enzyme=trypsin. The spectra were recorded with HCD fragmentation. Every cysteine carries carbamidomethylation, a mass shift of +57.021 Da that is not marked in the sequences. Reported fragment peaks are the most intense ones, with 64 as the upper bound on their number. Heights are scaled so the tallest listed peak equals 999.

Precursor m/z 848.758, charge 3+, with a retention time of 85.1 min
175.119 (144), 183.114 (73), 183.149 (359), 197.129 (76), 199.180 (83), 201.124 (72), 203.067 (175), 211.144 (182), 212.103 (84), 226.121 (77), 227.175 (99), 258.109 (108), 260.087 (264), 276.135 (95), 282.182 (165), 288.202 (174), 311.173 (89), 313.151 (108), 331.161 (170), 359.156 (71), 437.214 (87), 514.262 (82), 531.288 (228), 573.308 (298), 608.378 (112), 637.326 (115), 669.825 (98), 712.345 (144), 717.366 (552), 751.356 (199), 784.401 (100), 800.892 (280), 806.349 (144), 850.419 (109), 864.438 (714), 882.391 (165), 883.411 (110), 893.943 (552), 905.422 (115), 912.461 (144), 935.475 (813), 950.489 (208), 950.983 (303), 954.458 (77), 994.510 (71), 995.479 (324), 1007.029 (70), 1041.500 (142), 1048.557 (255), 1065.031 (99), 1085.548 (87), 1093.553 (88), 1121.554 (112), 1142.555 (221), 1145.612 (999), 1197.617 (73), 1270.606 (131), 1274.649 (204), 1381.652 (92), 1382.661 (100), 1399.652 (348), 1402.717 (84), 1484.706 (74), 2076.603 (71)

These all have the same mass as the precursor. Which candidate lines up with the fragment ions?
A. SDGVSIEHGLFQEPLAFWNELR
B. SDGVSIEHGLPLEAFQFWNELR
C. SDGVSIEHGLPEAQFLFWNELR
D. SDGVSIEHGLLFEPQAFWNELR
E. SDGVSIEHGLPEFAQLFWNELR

A, namely SDGVSIEHGLFQEPLAFWNELR. Matched b and y ions by option: 20 for A, 11 for B, 11 for C, 12 for D and 11 for E.

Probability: 0.99
Identified fragments: y1 at 175.12, int. SI-H2O at 183.11, int. PL-CO at 183.15, int. SI at 201.12, b2 at 203.07, int. PL at 211.14, int. QE at 258.11, b3 at 260.09, int. FQ at 276.14, int. PLA at 282.18, y2 at 288.20, a4 at 331.16, b4 at 359.16, int. IEHG at 437.21, y4-NH3 at 514.26, y4 at 531.29, y9 2+ at 573.31, y5 at 717.37, y6 at 864.44, b9 at 882.39, y7 at 935.48, b10 at 995.48, y8 at 1048.56, y18 2+ at 1093.55, b11 at 1142.56, y9 at 1145.61, b12 at 1270.61, y10 at 1274.65, b13-H2O at 1381.65, b13-H2O isotope at 1382.66, b13 at 1399.65, y11 at 1402.72